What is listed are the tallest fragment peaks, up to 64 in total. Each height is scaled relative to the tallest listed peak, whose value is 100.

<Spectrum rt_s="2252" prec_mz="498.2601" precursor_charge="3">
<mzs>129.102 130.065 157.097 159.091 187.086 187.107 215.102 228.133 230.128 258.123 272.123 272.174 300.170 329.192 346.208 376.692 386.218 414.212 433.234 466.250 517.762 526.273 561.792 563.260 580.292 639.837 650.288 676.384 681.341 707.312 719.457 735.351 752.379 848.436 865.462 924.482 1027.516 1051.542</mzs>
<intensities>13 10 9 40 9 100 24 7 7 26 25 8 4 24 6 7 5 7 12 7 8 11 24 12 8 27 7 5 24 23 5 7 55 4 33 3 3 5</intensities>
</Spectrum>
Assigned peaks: 329.192 -> y3 +PGR; 466.250 -> y4 +H; 580.292 -> y5 +N; 681.341 -> y6 +T; 752.379 -> y7 +A; 376.692 -> y7^2+; 865.462 -> y8 +I; 433.234 -> y8^2+; 1051.542 -> y9 +W; 526.273 -> y9^2+; 561.792 -> y10^2+ +A; 639.837 -> y12^2+ +GV; 215.102 -> b2 +DV; 272.123 -> b3 +G; 1027.516 -> b10; 735.351 -> y7-NH3; 848.436 -> y8-NH3; 517.762 -> y9-NH3^2+; 187.107 -> a2; 129.102 -> int. VG-CO; 157.097 -> int. VG; 228.133 -> int. GVA; 230.128 -> int. AW-CO; 258.123 -> int. AW; 272.174 -> int. WI-CO; 300.170 -> int. WI; 414.212 -> int. GVAW; 159.091 -> W immonium
Shortlist:
1) DVGVAWIATNHPGR - confident
Chemical formula: C66H101N21O19; Matched intensity: 86%; Cleavages seen: 10 of 13; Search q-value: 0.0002; From protein: Glycerophosphoryl diester phosphodiesterase (glpQ1, I7GFR9); Location: 253-266; Precursor neutral mass: 1491.758 Da
Probably mixed in: LQGIVSWGSGC[+57.0215]AQK/3 at m/z 497.58, with 346.208 -> y3; 563.260 -> y5; 650.288 -> y6; 707.312 -> y7

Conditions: organism=Mycolicibacterium smegmatis. The digesting enzyme was trypsin. Instrument used: Orbitrap Fusion Lumos. Fragmentation used: HCD.